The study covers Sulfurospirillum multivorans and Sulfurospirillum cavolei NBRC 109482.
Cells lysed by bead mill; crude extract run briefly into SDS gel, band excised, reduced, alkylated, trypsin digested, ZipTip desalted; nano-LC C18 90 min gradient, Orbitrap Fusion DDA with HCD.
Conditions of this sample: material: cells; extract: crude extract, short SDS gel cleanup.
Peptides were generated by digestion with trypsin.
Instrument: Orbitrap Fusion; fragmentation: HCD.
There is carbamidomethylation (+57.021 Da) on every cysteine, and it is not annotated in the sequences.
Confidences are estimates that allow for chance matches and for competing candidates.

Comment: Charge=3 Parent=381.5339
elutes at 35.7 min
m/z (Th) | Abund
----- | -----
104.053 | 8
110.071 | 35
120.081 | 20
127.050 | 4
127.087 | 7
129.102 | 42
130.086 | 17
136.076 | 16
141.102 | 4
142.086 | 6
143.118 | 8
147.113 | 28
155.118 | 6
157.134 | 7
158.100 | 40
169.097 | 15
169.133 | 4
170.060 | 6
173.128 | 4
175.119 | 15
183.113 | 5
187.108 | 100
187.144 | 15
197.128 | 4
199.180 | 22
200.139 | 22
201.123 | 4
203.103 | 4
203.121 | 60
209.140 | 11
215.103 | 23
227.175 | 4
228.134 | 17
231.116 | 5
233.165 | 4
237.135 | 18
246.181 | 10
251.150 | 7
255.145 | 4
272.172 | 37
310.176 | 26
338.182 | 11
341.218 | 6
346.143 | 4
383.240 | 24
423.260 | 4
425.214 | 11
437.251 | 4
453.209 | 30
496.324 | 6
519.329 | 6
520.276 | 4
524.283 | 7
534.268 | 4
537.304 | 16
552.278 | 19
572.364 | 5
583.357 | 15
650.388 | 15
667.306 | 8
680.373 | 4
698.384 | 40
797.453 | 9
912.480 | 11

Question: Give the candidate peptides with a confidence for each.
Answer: MVDVDSLHVK
ID confidence: 99%
Other contenders: none in contention

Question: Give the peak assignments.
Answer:
  147.113 y1+
  246.181 y2+
  383.240 y3+
  496.324 y4+
  583.357 y5+
  698.384 y6+
  797.453 y7+
  912.480 y8+
  231.116 b2+
  346.143 b3+
  129.102 y1-H2O+
  130.086 y1-NH3+
  680.373 y6-H2O+
  203.121 a2+
  338.182 int(SLH)
  437.251 int(SLHV)
  453.209 int(DSLH)
  104.053 imm(M)
  110.071 imm(H)

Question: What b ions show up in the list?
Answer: b2 and b3.

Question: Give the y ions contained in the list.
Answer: y1, y2, y3, y4, y5, y6, y7 and y8.

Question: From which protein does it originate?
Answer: Transcription-repair-coupling factor (mfd, A0AA86ANF2, Sulfurospirillum multivorans), residues 306 to 315.